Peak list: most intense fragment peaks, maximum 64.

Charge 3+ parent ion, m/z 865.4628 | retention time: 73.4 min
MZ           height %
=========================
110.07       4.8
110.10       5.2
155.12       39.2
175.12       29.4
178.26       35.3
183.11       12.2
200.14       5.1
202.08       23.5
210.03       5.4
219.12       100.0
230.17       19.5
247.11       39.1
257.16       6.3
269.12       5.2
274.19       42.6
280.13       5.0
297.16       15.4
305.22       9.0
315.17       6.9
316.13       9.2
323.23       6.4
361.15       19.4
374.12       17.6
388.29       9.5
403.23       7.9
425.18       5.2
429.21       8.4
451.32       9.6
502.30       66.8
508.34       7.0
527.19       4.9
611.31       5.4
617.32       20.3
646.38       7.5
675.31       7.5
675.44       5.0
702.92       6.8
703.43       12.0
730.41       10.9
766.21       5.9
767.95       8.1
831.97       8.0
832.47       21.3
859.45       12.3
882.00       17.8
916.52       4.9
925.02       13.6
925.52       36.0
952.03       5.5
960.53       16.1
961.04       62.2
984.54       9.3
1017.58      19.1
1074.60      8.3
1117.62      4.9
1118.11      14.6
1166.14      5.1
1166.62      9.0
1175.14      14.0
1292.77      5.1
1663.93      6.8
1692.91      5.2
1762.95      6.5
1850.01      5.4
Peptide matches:
1) M[+15.9949]VNSNLASVEELK[+304.2071]EIDVEVR (99%)
Formula: C104[13C]7H189N27[15N]2O39S
Bonds covered: 14 of 19
From protein: Pyruvate dehydrogenase E1 component subunit alpha, somatic form, mitochondrial (Pdha1, P35486)
Taxon: Mus musculus
Measured neutral mass: 2593.367 Da
What each peak is: y1 = 175.12 | b2-CH4SO = 183.11 | int NS = 202.08 | a2 = 219.12 | b2 = 247.11 | y2-NH3 = 257.16 | y2 = 274.19 | b3-CH4SO = 297.16 | whole tag = 305.22 | int SNL = 315.17 | int NSN = 316.13 | b3 = 361.15 | y3 = 403.23 | int NSNL = 429.21 | y4 = 502.30 | b6-CH4SO = 611.31 | y5 = 617.32 | y8^2+ = 646.38 | b6 = 675.31 | int ELK[+304.2071] = 675.44 | y9^2+ = 702.92 | y6 = 730.41 | y11^2+ = 831.97 | y7 = 859.45 | y13^2+ = 925.02 | y14^2+ = 960.53 | y17^2+ = 1117.62

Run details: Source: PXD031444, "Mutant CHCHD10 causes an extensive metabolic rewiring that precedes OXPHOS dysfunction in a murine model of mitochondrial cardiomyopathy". Material from Mus musculus was analysed. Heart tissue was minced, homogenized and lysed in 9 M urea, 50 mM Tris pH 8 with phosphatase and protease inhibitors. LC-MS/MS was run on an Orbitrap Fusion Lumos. Sample details: material: heart. Protease used: trypsin. MS2 spectra: HCD, acquired on Orbitrap Fusion Lumos.